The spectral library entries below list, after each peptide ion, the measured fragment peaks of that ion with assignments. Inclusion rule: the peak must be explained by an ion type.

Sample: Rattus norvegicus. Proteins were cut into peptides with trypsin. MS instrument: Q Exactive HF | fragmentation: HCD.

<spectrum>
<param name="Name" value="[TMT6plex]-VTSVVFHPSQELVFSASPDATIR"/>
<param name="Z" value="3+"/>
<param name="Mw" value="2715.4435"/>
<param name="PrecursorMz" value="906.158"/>
<mz>110.072 120.081 230.171 442.194 460.290 500.296 616.389 715.458 720.890 759.404 777.433 826.967 830.436 862.527 917.471 999.585 1064.539 1163.608 1276.687 1717.878</mz>
<height>90 35 44 25 36 29 25 64 71 27 74 49 24 100 50 54 94 48 22 25</height>
<assignment>"imm(H)" "imm(F)" "cleaved tag" "int(PSQE)" "y4" "b7^2" "b4" "b5" "b11^2" "y7" "b12^2" "b13^2" "y8" "b6" "y9" "b7" "y10" "y11" "y12" "y16"</assignment>
</spectrum>
How sure: confident, 99%

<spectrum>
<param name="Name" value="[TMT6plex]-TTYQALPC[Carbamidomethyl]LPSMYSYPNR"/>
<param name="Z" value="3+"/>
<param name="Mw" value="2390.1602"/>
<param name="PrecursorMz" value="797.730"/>
<mz>101.071 136.076 175.119 230.096 230.171 258.091 371.175 386.216 432.267 595.330 636.310 723.389 766.434 794.426 799.372 879.514 907.511 1114.501 1164.593 1227.576 1484.672</mz>
<height>8 9 8 17 18 47 22 14 9 21 10 40 10 100 12 8 71 89 7 9 32</height>
<assignment>"imm(Q)" "imm(Y)" "y1" "int(PC[Carbamidomethyl]-CO)" "cleaved tag" "int(PC[Carbamidomethyl])" "int(LPC[Carbamidomethyl])" "y3" "b2" "b3" "y5" "b4" "a5" "b5" "y6" "a6" "b6" "y9" "b8" "y10" "y12"</assignment>
</spectrum>
How sure: confident, 99%

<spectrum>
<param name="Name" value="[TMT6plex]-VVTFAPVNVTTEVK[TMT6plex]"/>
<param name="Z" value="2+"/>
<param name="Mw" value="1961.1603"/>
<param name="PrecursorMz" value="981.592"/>
<mz>230.171 301.244 329.239 376.276 428.308 475.345 529.355 676.425 747.462 806.484 973.076 1215.718 1286.755 1534.877 1633.933</mz>
<height>72 21 52 100 42 26 35 46 94 20 21 76 22 18 16</height>
<assignment>"cleaved tag" "a1" "b1" "y1" "b2" "y2" "b3" "b4" "b5" "y5" "prec-NH3^2" "y9" "y10" "y12" "y13"</assignment>
</spectrum>
How sure: confident, 99%